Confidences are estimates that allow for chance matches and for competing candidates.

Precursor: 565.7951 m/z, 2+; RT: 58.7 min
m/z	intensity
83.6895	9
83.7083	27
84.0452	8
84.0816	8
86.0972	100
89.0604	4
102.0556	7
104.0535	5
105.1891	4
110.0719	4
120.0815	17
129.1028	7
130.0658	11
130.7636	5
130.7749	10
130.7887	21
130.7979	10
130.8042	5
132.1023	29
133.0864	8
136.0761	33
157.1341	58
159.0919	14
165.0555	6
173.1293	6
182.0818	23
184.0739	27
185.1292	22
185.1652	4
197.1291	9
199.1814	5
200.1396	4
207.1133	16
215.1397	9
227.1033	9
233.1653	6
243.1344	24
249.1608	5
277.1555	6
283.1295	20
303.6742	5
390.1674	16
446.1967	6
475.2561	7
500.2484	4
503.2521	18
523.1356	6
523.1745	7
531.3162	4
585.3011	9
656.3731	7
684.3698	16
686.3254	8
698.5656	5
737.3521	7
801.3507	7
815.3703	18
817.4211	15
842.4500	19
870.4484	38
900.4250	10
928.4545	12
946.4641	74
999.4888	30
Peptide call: ALEDRVWEL
Certainty: 99%
PTMs: none | Elemental formula: C51H79N13O16 | Theoretical neutral mass: 1129.5768 Da | Error: -1.0 ppm | Explained intensity: 51% | Backbone bonds with an ion: 6 of 8 | Protein: Coiled-coil domain-containing protein 141 (CCDC141, Q6ZP82) | Neutral mass: 1129.576 Da | Order not shown by the fragments: A1-L2, D4-R5
Fragment assignments:
83.6895	9	n/a
83.7083	27	n/a
84.0452	8	E-H2O immonium
84.0816	8	n/a
86.0972	100	L/I immonium
89.0604	4	n/a
102.0556	7	E immonium
104.0535	5	n/a
105.1891	4	n/a
110.0719	4	n/a
120.0815	17	n/a
129.1028	7	n/a
130.0658	11	n/a
130.7636	5	n/a
130.7749	10	n/a
130.7887	21	n/a
130.7979	10	n/a
130.8042	5	n/a
132.1023	29	y1
133.0864	8	n/a
136.0761	33	n/a
157.1341	58	a2
159.0919	14	W immonium
165.0555	6	n/a
173.1293	6	n/a
182.0818	23	n/a
184.0739	27	n/a
185.1292	22	b2
185.1652	4	n/a
197.1291	9	n/a
199.1814	5	n/a
200.1396	4	n/a
207.1133	16	n/a
215.1397	9	n/a
227.1033	9	n/a
233.1653	6	n/a
243.1344	24	y2-H2O
249.1608	5	n/a
277.1555	6	n/a
283.1295	20	n/a
303.6742	5	n/a
390.1674	16	n/a
446.1967	6	n/a
475.2561	7	n/a
500.2484	4	b8(2+)
503.2521	18	n/a
523.1356	6	n/a
523.1745	7	n/a
531.3162	4	n/a
585.3011	9	b5
656.3731	7	a6
684.3698	16	b6
686.3254	8	n/a
698.5656	5	n/a
737.3521	7	n/a
801.3507	7	n/a
815.3703	18	n/a
817.4211	15	y6
842.4500	19	a7
870.4484	38	b7
900.4250	10	n/a
928.4545	12	y7-H2O
946.4641	74	y7
999.4888	30	b8

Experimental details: Taxonomy: Homo sapiens. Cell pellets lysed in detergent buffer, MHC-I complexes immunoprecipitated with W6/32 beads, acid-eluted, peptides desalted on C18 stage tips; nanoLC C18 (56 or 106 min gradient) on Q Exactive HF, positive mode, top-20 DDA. Recorded for this sample: strain: hiPSC22; material: cells; treatment: interferon gamma; dose: 40 ng/mL; time: 72 hours; extract: MHC class I immunoprecipitation (W6/32). Enzyme: none (no digestion step). The instrument was Q Exactive HF.